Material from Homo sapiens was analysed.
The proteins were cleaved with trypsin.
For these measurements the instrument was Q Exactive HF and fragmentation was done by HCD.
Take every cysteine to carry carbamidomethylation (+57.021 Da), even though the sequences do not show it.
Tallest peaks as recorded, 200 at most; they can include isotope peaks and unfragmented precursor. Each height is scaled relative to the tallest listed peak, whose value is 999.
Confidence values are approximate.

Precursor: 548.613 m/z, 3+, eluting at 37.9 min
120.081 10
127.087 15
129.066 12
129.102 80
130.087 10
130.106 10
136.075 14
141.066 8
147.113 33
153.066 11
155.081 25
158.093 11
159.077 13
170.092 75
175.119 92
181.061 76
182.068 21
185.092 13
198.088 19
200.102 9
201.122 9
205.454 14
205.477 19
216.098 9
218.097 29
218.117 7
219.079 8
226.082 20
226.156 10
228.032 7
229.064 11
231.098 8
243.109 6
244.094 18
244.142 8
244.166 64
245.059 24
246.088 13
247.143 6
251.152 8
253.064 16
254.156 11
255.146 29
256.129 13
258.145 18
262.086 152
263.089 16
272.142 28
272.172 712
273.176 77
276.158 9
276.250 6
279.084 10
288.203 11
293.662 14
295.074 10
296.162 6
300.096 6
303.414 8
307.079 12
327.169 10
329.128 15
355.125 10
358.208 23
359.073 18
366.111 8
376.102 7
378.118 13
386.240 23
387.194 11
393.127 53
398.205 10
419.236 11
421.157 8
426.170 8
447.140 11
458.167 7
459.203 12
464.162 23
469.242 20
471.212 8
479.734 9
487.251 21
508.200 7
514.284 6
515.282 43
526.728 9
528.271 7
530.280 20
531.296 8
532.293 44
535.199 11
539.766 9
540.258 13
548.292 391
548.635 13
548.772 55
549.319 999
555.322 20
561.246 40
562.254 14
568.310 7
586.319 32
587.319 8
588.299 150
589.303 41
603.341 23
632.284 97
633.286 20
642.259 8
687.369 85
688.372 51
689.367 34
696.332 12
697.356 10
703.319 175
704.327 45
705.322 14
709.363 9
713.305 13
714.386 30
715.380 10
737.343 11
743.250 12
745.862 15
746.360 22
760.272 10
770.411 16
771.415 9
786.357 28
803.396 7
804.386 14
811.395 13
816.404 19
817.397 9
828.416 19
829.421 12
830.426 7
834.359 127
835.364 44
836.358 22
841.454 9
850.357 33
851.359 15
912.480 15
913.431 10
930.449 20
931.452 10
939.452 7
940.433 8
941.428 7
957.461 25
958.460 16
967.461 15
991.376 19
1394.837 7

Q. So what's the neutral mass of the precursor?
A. The calculation (m/z − 1.00728) × 3 returns 1642.817 Da.

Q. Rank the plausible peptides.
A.
- KSAVEAQNEVTENPK	very strong

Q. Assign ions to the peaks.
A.
  588.299 y5
  687.369 y6
  129.102 y1-H2O
  244.166 y2
  688.372 y6 13C
  515.282 b5
  589.303 y5 13C
  147.113 y1
  586.319 b6
  714.386 b7
  957.461 b9
  386.240 b4
  358.208 y3
  487.251 y4
  930.449 y8
  469.242 y4-H2O
  816.404 y7
  828.416 b8
  258.145 b5++
  958.460 b9 13C
  293.662 b6++
  811.395 b8-NH3
  829.421 b8 13C
  226.156 y2-H2O
  931.452 y8 13C
  130.106 y1-H2O 13C
  130.087 y1-NH3
  697.356 b7-NH3
  913.431 y8-NH3
  940.433 b9-NH3
  587.319 b6 13C
  830.426 b8 13C2
  568.310 b6-H2O
  941.428 b9-NH3 13C
  939.452 b9-H2O

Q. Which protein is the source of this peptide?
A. Leucine-rich repeat flightless-interacting protein 1 (LRRFIP1, Q32MZ4), residues 617 to 631.

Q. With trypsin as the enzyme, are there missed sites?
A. 1 (after K1).